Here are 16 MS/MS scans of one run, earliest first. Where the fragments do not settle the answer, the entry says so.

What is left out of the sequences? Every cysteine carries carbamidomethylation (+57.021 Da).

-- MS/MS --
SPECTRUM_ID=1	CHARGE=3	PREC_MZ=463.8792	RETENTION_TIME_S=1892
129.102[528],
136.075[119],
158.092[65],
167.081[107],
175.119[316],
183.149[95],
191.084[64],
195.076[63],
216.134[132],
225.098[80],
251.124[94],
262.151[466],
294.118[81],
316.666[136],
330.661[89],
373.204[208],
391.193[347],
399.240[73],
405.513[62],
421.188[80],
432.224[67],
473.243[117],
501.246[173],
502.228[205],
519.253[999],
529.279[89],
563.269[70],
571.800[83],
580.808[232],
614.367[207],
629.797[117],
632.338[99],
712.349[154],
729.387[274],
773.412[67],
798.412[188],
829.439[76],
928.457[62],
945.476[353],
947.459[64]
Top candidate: MSKFS(ph)PIQESR
Chance of being right: 0.99
Explained peaks: 519.25 [y4+] | 262.15 [y2+] | 945.48 [y8-H3PO4+] | 391.19 [y3+] | 175.12 [y1+] | 729.39 [y6+] | 580.81 [y10-H3PO4++] | 502.23 [y4-NH3+] | 798.41 [y7-H3PO4+] | 501.25 [y4-H2O+] | 216.13 [internal SK] | 473.24 [y8-H3PO4++] | 629.80 [y10++] | 632.34 [y5+] | 251.12 [y4-H2O++] | 330.66 [b6-H3PO4++] | 563.27 [b5-H3PO4+] | 158.09 [y1-NH3+] | 191.08 [a2+]

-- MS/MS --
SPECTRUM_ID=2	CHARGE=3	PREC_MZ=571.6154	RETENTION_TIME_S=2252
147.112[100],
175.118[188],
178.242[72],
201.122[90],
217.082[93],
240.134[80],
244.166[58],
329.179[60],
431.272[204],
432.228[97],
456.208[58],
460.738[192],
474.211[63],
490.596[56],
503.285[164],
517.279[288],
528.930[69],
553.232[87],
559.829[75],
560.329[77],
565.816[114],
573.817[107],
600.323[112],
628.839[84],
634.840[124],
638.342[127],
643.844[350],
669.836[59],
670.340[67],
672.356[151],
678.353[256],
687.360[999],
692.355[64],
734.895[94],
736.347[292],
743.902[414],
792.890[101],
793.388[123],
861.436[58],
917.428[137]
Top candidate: GALSSS(ph)LRDLSDAGKR
Chance of being right: 0.90
Also possible: GALSS(ph)SLRDLSDAGKR (confidence 0.05)
The doubt is over which residue is modified.
Explained peaks (best match): 687.36 [y13-H3PO4++] | 743.90 [y14-H3PO4++] | 643.84 [y12-H3PO4++] | 736.35 [y13++] | 431.27 [y4+] | 175.12 [y1+] | 793.39 [y14++ M+1] | 565.82 [y10++] | 600.32 [y11-H3PO4++] | 792.89 [y14++] | 201.12 [internal LS] | 528.93 [y14+++] | 329.18 [b4+] | 861.44 [y8+]

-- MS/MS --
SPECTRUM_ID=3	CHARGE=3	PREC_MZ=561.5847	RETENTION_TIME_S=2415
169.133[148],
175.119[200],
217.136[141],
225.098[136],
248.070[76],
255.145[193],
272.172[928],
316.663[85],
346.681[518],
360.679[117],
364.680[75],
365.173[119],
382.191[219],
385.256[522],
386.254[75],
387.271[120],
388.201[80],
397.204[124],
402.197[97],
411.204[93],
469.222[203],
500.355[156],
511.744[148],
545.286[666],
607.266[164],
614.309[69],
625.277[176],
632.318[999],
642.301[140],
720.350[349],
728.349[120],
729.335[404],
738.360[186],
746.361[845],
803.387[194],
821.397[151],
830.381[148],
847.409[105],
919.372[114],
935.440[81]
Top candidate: LMHSS(ph)SLTNSCIPR
Chance of being right: 0.50
Also possible: LMHSSS(ph)LTNSCIPR (confidence 0.40); LMHS(ph)SSLTNSCIPR (confidence 0.05)
The doubt is over which residue is modified.
Explained peaks (best match): 632.32 [y5+] | 272.17 [y2+] | 746.36 [y6+] | 545.29 [y4+] | 385.26 [y3+] | 729.34 [y6-NH3+] | 382.19 [b3+] | 469.22 [b4+] | 175.12 [y1+] | 255.15 [y2-NH3+] | 738.36 [b7-H3PO4+] | 625.28 [b6-H3PO4+] | 830.38 [y7-NH3+] | 217.14 [a2+] | 225.10 [internal HS] | 728.35 [y6-H2O+] | 365.17 [y6-NH3++] | 919.37 [b8-H2O+] | 847.41 [y7+] | 316.66 [y5++] | 248.07 [internal SC] | 364.68 [y6-H2O++] | 614.31 [y5-H2O+]

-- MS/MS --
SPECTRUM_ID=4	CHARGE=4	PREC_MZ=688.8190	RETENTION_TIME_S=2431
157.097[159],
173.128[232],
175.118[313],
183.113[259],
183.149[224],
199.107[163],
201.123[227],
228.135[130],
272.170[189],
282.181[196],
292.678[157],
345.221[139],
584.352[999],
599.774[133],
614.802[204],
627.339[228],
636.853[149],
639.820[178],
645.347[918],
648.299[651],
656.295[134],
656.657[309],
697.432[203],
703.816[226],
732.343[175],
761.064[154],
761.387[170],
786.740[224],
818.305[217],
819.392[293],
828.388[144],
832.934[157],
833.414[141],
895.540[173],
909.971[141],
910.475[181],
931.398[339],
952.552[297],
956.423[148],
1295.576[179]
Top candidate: ISHTS(ph)PDIPLSTQPGGQENCAHAVR
Chance of being right: 0.70
Also possible: IS(ph)HTSPDIPLSTQPGGQENCAHAVR (confidence 0.10); ISHT(ph)SPDIPLSTQPGGQENCAHAVR (confidence 0.05)
The doubt is over which residue is modified.
Explained peaks (best match): 648.30 [y12++] | 931.40 [b8+] | 175.12 [y1+] | 183.11 [b2-H2O+] | 173.13 [a2+] | 201.12 [b2+] | 703.82 [y13-NH3++] | 818.31 [b7+] | 1295.58 [y12+] | 956.42 [y8+] | 833.41 [b8-H3PO4+] | 345.22 [y3+] | 656.30 [b12-H2O++] | 599.77 [y11++]

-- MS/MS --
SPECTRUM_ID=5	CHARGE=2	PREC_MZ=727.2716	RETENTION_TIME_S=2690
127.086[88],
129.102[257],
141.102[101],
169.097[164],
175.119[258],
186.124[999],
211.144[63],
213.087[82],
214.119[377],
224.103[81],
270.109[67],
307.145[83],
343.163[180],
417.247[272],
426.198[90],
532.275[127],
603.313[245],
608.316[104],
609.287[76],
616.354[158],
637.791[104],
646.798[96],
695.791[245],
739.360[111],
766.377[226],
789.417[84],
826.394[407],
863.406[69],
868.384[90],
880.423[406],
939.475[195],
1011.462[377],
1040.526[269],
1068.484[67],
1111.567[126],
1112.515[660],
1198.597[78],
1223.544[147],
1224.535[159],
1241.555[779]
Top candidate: GPS(ph)AEM(ox)QGYMMR
Chance of being right: 0.40
Also possible: GPS(ph)AEMQGYM(ox)MR (confidence 0.10); GPS(ph)AEMQGYMM(ox)R (confidence 0.10)
The doubt is over which residue is modified.
Explained peaks (best match): 175.12 [y1+] | 868.38 [y7-CH4SO+] | 127.09 [a2+] | 224.10 [b3-H3PO4+]
Likely also present: NVETMNYADIER (2+, m/z 727.83): 214.12 [b2+] | 343.16 [b3+] | 417.25 [y3+] | 532.28 [y4+] | 603.31 [y5+] | 766.38 [y6+] | 1011.46 [y8+] | 1241.56 [y10+]

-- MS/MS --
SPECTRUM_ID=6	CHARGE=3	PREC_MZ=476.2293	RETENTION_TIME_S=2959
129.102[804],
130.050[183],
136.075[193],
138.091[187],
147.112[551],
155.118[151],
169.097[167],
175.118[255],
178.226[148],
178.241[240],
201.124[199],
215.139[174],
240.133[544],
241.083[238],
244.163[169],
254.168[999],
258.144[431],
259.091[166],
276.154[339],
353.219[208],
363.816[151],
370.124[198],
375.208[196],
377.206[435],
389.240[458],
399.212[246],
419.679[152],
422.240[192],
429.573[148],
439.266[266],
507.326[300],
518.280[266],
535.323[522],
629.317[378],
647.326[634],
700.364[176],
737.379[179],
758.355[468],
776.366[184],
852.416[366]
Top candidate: EKLS(ph)IEEELEK
Chance of being right: 0.99
Explained peaks: 129.10 [y1-H2O+] | 647.33 [y5+] | 147.11 [y1+] | 240.13 [b2-H2O+] | 758.36 [y6-H2O+] | 389.24 [y3+] | 258.14 [b2+] | 629.32 [y5-H2O+] | 276.15 [y2+] | 518.28 [y4+] | 353.22 [b3-H2O+] | 776.37 [y6+]

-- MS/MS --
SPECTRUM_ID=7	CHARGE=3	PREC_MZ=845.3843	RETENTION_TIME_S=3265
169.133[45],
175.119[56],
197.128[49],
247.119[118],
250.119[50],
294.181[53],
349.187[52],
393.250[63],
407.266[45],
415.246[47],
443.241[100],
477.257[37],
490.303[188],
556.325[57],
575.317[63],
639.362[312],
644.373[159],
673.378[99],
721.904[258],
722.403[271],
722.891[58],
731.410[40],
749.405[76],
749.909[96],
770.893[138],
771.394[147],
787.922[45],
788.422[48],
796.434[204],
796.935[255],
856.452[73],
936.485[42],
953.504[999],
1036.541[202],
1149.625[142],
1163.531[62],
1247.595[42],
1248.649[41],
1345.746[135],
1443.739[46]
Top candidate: DPTLCQHKPLT(ph)PQGDDFSELR
Chance of being right: 0.50
Also possible: DPT(ph)LCQHKPLTPQGDDFSELR (confidence 0.05)
The doubt is over which residue is modified.
Explained peaks (best match): 1163.53 [y10+] | 175.12 [y1+]

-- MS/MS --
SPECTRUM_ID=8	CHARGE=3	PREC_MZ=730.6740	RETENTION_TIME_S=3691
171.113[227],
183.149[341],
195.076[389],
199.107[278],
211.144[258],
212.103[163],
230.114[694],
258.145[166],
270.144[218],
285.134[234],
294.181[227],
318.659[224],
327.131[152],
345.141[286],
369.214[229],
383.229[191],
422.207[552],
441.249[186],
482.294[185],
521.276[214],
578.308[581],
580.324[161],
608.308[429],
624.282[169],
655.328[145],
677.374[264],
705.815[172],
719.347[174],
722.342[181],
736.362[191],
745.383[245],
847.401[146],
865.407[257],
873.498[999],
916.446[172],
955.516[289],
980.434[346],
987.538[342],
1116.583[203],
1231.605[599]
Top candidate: LPTAVSLYS(ph)PTDEQSVM(ox)QK
Chance of being right: 0.95
Explained peaks: 422.21 [y3+] | 608.31 [y5+] | 980.43 [y8+] | 183.15 [a2+] | 345.14 [internal EQS] | 211.14 [b2+] | 865.41 [y7+] | 369.21 [internal PTAV] | 294.18 [b3-H2O+] | 270.14 [internal PTA] | 521.28 [y4+] | 383.23 [b4+] | 736.36 [y6+] | 482.29 [b5+] | 719.35 [y6-NH3+] | 705.82 [y12-H3PO4++] | 624.28 [y11-H3PO4++] | 258.15 [y2-NH3+] | 327.13 [internal EQS-H2O] | 847.40 [y7-H2O+]

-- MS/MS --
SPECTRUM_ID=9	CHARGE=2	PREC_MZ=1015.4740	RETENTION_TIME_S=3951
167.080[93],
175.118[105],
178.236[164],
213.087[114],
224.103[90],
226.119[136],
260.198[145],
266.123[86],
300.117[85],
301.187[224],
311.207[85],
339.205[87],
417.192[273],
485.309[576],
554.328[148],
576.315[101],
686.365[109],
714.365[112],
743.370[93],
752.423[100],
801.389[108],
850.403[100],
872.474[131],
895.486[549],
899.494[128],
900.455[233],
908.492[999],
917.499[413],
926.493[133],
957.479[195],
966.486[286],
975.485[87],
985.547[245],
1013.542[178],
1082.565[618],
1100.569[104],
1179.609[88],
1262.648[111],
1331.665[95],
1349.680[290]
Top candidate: MERPSISVIS(ph)PTS(ph)PGALK
Chance of being right: 0.95
Explained peaks: 1082.57 [b10-H3PO4+] | 485.31 [y5+] | 966.49 [precursor-H3PO4++] | 417.19 [b3+] | 985.55 [a9+] | 900.46 [b8+] | 1013.54 [b9+] | 554.33 [y6-H3PO4+] | 260.20 [y2+] | 226.12 [internal PGA] | 714.37 [b6+] | 686.37 [a6+] | 801.39 [b7+] | 850.40 [y8+] | 752.42 [y8-H3PO4+] | 1179.61 [b11-H3PO4+]

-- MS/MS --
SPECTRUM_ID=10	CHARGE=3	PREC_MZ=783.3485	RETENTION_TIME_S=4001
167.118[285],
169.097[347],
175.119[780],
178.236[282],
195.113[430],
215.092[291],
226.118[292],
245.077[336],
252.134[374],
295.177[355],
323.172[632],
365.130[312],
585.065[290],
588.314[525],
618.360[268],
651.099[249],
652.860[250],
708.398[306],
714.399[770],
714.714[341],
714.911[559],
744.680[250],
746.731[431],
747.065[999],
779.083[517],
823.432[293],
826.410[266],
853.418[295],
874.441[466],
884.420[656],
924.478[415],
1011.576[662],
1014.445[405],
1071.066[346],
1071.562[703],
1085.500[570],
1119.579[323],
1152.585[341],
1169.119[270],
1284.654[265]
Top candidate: ENS(ph)PHWEHVDLTDIYKER
Chance of being right: 0.90
Explained peaks: 175.12 [y1+] | 924.48 [y7+] | 1152.59 [y9+] | 708.40 [y5+] | 823.43 [y6+]

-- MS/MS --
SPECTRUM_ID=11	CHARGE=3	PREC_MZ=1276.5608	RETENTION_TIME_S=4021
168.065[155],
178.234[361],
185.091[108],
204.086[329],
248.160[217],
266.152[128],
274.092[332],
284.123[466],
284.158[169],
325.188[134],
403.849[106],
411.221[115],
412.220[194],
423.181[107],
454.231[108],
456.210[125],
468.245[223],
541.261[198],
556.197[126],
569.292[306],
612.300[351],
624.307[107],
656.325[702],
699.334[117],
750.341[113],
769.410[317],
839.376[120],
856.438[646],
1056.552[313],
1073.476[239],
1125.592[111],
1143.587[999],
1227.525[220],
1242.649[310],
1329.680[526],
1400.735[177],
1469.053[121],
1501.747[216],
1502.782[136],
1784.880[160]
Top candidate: SPVQEASSATDTDTNS(ph)QEDPADTASVSSLSLSTGYTK
Chance of being right: 0.50
Also possible: SPVQEASSATDTDT(ph)NSQEDPADTASVSSLSLSTGYTK (confidence 0.25); SPVQEASSATDT(ph)DTNSQEDPADTASVSSLSLSTGYTK (confidence 0.15)
The doubt is over which residue is modified.
Explained peaks (best match): 1143.59 [y11+] | 656.33 [y6+] | 856.44 [y8+] | 1329.68 [y13+] | 284.12 [internal DPA] | 612.30 [b6+] | 769.41 [y7+] | 1056.55 [y10+] | 1242.65 [y12+] | 569.29 [y5+] | 1073.48 [b11+] | 468.25 [y4+] | 248.16 [y2+] | 1501.75 [y15+] | 541.26 [b5+] | 412.22 [b4+] | 1400.74 [y14+] | 284.16 [b3+] | 1784.88 [y18+] | 325.19 [internal PVQ] | 266.15 [b3-H2O+] | 456.21 [internal PADTA] | 839.38 [b9-H2O+] | 699.33 [b7+] | 411.22 [y3+] | 1125.59 [y11-H2O+] | 454.23 [internal PVQE] | 185.09 [b2+]

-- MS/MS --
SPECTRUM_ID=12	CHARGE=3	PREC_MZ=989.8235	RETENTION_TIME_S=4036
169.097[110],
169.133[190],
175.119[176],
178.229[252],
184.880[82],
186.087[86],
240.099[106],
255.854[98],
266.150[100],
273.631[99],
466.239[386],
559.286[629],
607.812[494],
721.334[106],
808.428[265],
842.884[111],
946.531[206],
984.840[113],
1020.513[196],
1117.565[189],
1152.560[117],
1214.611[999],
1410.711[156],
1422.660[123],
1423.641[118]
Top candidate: LPPASTPTSPSSPGLS(ph)PVPPPDKVDGFSR
Chance of being right: 0.40
Also possible: LPPASTPTSPSS(ph)PGLSPVPPPDKVDGFSR (confidence 0.20); LPPASTPTS(ph)PSSPGLSPVPPPDKVDGFSR (confidence 0.15); LPPAST(ph)PTSPSSPGLSPVPPPDKVDGFSR (confidence 0.05)
The doubt is over which residue is modified.
Explained peaks (best match): 1214.61 [y11+] | 559.29 [y10++] | 607.81 [y11++] | 466.24 [y4+] | 808.43 [y7+] | 1020.51 [y9+] | 1117.57 [y10+] | 175.12 [y1+] | 1152.56 [y22++] | 169.10 [internal PA] | 266.15 [internal PPA]

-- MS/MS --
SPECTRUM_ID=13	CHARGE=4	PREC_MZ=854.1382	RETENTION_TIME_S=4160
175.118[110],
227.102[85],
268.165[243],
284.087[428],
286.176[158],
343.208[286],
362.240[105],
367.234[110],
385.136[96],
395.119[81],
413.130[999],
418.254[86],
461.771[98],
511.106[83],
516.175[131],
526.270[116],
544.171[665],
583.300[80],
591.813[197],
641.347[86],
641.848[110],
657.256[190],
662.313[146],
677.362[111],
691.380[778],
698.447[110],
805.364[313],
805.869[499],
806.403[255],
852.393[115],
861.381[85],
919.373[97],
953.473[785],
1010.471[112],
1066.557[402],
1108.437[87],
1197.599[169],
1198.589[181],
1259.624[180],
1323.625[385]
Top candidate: KLETLLHSMEVAQNGVAKEEGTGES(ph)AGGS(ph)PAR
Chance of being right: 0.80
Also possible: KLETLLHSMEVAQNGVAKEEGT(ph)GESAGGS(ph)PAR (confidence 0.10)
The doubt is over which residue is modified.
Explained peaks (best match): 343.21 [y3+] | 591.81 [b10++] | 526.27 [y6-H3PO4+] | 175.12 [y1+] | 698.45 [b6+] | 641.85 [b11++ M+1] | 461.77 [b8++] | 1108.44 [y12-H3PO4+] | 418.25 [b7++] | 641.35 [b11++] | 861.38 [y18-H3PO4++] | 583.30 [b10-NH3++]

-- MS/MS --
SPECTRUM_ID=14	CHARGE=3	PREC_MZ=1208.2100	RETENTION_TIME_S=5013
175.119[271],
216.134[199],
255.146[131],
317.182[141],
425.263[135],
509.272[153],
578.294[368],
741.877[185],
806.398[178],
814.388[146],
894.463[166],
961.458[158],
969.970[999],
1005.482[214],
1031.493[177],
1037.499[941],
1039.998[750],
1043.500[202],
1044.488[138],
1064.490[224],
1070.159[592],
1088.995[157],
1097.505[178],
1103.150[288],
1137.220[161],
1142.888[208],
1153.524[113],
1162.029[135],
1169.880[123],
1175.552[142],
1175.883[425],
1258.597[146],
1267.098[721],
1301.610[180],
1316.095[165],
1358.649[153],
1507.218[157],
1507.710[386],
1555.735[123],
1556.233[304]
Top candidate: SKTPPSNLS(ph)PIEDAS(ph)PTEELRQAAEMEELHR
Chance of being right: 0.75
Also possible: SKTPPS(ph)NLSPIEDAS(ph)PTEELRQAAEMEELHR (confidence 0.15)
The doubt is over which residue is modified.
Explained peaks (best match): 969.97 [y16++] | 1040.00 [y18-H3PO4++] | 1267.10 [y22-H3PO4++] | 1175.88 [precursor-H3PO4+++ M+1] | 175.12 [y1+] | 216.13 [b2+] | 741.88 [y12++] | 806.40 [y13++] | 1097.51 [y19-H3PO4++] | 894.46 [b9-H3PO4+] | 1316.10 [y22++] | 961.46 [y16-NH3++] | 1089.00 [y18++] | 509.27 [internal PPSNL] | 814.39 [y6+] | 1175.55 [precursor-H3PO4+++] | 317.18 [b3+] | 1162.03 [y20-H3PO4++] | 425.26 [y3+]

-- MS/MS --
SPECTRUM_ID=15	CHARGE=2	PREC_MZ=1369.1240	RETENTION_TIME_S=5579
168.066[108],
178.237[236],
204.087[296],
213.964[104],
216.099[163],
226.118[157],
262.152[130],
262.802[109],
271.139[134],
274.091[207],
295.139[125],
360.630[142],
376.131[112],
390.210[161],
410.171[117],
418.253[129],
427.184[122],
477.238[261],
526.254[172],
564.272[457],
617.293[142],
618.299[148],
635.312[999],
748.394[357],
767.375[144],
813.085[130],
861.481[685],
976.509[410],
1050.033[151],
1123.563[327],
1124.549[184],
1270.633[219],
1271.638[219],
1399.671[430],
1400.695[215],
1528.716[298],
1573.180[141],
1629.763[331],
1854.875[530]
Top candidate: AAQSSVTAS(ph)PQTEEFFDLIASSQSR
Chance of being right: 0.65
Also possible: AAQSS(ph)VTASPQTEEFFDLIASSQSR (confidence 0.15); AAQSSVT(ph)ASPQTEEFFDLIASSQSR (confidence 0.10); AAQS(ph)SVTASPQTEEFFDLIASSQSR (confidence 0.10)
The doubt is over which residue is modified.
Explained peaks (best match): 635.31 [y6+] | 861.48 [y8+] | 1854.88 [y16+] | 564.27 [y5+] | 1399.67 [y12+] | 976.51 [y9+] | 748.39 [y7+] | 1629.76 [y14+] | 1123.56 [y10+] | 1528.72 [y13+] | 477.24 [y4+] | 1271.64 [y11+ M+1] | 1270.63 [y11+] | 526.25 [b6-H2O+] | 216.10 [internal QS] | 390.21 [y3+] | 226.12 [internal PQ] | 617.29 [y6-H2O+] | 271.14 [b3+] | 262.15 [y2+] | 410.17 [internal FFD]

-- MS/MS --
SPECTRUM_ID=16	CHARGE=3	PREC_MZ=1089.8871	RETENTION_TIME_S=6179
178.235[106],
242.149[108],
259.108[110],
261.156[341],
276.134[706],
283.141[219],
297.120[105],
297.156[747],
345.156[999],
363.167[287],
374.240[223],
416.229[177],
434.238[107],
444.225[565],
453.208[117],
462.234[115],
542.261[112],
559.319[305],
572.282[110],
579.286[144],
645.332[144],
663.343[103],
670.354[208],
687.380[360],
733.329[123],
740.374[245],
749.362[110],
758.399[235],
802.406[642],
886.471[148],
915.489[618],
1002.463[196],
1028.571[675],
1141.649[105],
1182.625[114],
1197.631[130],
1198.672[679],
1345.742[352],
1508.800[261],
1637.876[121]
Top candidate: FQSVPAQPGQTS(ph)PLLQYFGILLDQGQLNK
Chance of being right: 0.85
Also possible: FQSVPAQPGQT(ph)SPLLQYFGILLDQGQLNK (confidence 0.10)
The doubt is over which residue is modified.
Explained peaks (best match): 345.16 [b3-H2O+] | 297.16 [internal PAQ] | 276.13 [b2+] | 1198.67 [y11+] | 1028.57 [y9+] | 802.41 [y7+] | 915.49 [y8+] | 444.23 [b4-H2O+] | 687.38 [y6+] | 1345.74 [y12+] | 261.16 [y2+] | 559.32 [y5+] | 363.17 [b3+] | 1508.80 [y13+] | 740.37 [b7-H2O+] | 374.24 [y3+] | 283.14 [internal QPG] | 670.35 [y6-NH3+] | 579.29 [internal PAQPGQ] | 462.23 [b4+] | 542.26 [b5-NH3+] | 259.11 [b2-NH3+] | 242.15 [internal LQ] | 434.24 [a4+] | 1141.65 [y10+]

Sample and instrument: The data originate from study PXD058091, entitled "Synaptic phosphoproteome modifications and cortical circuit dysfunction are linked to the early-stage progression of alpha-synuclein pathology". The sample under study is from Mus musculus. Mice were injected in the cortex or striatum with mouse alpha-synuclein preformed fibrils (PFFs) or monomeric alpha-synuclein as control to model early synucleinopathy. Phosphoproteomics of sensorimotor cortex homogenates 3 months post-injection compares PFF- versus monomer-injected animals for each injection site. Sample details: strain: C57; material: sensorimotor cortex homogenate; treatment: alpha-synuclein preformed fibrils; time: 3 months post-injection; extract: phosphopeptide enrichment (PolyMAC). The protease used was trypsin. Acquired on Orbitrap Fusion Lumos with HCD.